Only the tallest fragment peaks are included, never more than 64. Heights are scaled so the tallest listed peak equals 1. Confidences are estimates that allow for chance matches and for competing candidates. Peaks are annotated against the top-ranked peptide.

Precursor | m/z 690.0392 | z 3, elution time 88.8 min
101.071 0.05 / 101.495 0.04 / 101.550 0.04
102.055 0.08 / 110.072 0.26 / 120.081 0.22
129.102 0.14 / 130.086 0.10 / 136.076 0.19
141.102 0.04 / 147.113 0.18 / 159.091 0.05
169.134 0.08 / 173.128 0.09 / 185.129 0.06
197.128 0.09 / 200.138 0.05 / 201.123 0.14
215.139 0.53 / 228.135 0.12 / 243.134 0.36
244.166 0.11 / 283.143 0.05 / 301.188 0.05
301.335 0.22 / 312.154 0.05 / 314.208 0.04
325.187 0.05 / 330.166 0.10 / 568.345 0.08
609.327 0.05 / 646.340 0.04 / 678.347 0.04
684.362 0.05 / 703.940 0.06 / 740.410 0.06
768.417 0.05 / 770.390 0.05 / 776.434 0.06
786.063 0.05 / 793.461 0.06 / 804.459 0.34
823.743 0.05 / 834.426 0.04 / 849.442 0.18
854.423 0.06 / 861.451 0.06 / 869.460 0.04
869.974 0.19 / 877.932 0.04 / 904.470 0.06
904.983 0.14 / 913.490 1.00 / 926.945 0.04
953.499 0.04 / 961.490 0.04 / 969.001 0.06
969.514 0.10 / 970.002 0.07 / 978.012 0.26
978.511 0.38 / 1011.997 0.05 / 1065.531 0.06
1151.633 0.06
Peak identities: 147.11: y1 +K, 793.46: y6, 804.46: y14++, 869.97: y15++ +M, 913.49: y16++ +S, 609.33: y16+++, 978.01: y17++ +E, 243.13: b2 +LE, 330.17: b3 +S, 129.10: y1-H2O, 130.09: y1-NH3, 776.43: y6-NH3, 904.98: y16-NH3++, 969.00: y17-H2O++, 312.15: b3-H2O, 215.14: a2, 684.36: precursor-NH3+++, 101.07: Imm-Q, 102.06: Imm-E, 120.08: Imm-F, 978.51: y17++ isotope
Sequences that fit:
* LESMGFRVGQGLIERFTK (confidence 0.90)
Chemical formula: C92H150N26O26S
Calculated monoisotopic mass: 2067.0935 Da
Precursor mass error: +1.1 ppm
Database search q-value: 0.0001
Protein: Trafficking protein particle complex subunit 6B (Trappc6b, Q9D289)
Taxon: Mus musculus
Measured neutral mass: 2067.096 Da
Order not fixed by the main ion series: G5-L12, I13-T17

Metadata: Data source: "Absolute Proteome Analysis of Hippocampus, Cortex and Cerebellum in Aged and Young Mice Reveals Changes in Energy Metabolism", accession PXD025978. Sample source (organism): Mus musculus. Recorded for this sample: strain: C57BL/10J; extract: SDS lysate, MED FASP LysC and trypsin digest. Proteolytic enzyme: trypsin. MS2 spectra: HCD, acquired on Q Exactive HF.